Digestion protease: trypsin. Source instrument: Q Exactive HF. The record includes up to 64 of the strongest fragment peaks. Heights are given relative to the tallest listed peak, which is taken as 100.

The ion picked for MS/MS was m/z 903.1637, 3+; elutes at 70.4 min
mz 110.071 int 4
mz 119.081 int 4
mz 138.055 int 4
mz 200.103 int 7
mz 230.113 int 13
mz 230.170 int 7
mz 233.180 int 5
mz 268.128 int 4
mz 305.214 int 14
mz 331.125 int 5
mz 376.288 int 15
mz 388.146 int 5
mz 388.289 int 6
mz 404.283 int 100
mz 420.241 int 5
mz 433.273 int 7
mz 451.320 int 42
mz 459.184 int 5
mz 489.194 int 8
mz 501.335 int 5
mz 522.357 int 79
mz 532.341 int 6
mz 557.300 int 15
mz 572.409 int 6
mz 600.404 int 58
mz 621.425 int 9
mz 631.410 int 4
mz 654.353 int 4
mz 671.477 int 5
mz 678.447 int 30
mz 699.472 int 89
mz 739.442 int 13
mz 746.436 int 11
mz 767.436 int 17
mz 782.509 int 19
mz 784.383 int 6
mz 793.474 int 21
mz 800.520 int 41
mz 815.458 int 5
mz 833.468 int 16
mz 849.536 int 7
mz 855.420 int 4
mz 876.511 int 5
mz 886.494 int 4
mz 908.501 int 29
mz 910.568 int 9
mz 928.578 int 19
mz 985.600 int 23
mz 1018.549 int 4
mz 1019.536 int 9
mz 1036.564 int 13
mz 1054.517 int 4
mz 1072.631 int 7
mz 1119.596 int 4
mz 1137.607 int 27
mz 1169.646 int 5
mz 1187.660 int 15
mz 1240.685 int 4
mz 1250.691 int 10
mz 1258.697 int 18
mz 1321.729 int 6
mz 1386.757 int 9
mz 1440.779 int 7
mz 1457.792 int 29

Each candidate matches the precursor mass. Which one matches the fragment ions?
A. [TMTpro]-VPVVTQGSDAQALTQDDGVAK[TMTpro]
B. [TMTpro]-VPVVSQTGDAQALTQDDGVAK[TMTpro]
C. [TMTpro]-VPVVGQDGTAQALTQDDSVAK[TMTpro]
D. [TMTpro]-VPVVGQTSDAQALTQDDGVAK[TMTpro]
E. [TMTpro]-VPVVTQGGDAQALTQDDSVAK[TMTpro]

The answer is A, [TMTpro]-VPVVTQGSDAQALTQDDGVAK[TMTpro]. The counts of b and y ions that match are 22 for A, 19 for B, 7 for C, 20 for D and 10 for E.

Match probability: 99%
Fragment assignments:
200.103 → internal AQ
230.113 → internal TQ
305.214 → whole tag
331.125 → internal GSDA
376.288 → a1
388.146 → internal QGSD
404.283 → b1
451.320 → y1
501.335 → b2
522.357 → y2
572.409 → a3
600.404 → b3
621.425 → y3
671.477 → a4
678.447 → y4
699.472 → b4
782.509 → b5-H2O
793.474 → y5
800.520 → b5
908.501 → y6
910.568 → b6-H2O
928.578 → b6
985.600 → b7
1018.549 → y7-H2O
1019.536 → y7-NH3
1036.564 → y7
1072.631 → b8
1119.596 → y8-H2O
1137.607 → y8
1169.646 → b9-H2O
1187.660 → b9
1240.685 → b10-H2O
1250.691 → y9
1258.697 → b10
1321.729 → y10
1386.757 → b11
1457.792 → b12